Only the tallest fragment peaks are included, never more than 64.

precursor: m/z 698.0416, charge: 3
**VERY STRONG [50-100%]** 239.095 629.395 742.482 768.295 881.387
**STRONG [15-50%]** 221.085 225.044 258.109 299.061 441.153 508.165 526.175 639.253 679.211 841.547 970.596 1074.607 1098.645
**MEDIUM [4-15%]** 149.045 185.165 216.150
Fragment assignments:
* 629.395 = y5
* 742.482 = y6
* 841.547 = y7
* 970.596 = y8
* 1098.645 = y9
* 526.175 = b5
* 639.253 = b6
* 768.295 = b7
* 881.387 = b8
* 508.165 = b5-18
* 258.109 = internal QE
Rank 1: C[Pyro-carbamidomethyl]HSSALELLQEVIIVLER, medium
Measured neutral mass: 2091.103 Da

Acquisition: The origin of the sample is Homo sapiens. Sample conditions: strain: HEK293T; material: cells; treatment: paclitaxel (mitotic arrest); time: mitosis; medium: DMEM with 10% fetal bovine serum; extract: anti-FLAG immunoprecipitation, in-gel digest. Digestion was done with trypsin. Instrument: Q Exactive HF, HCD.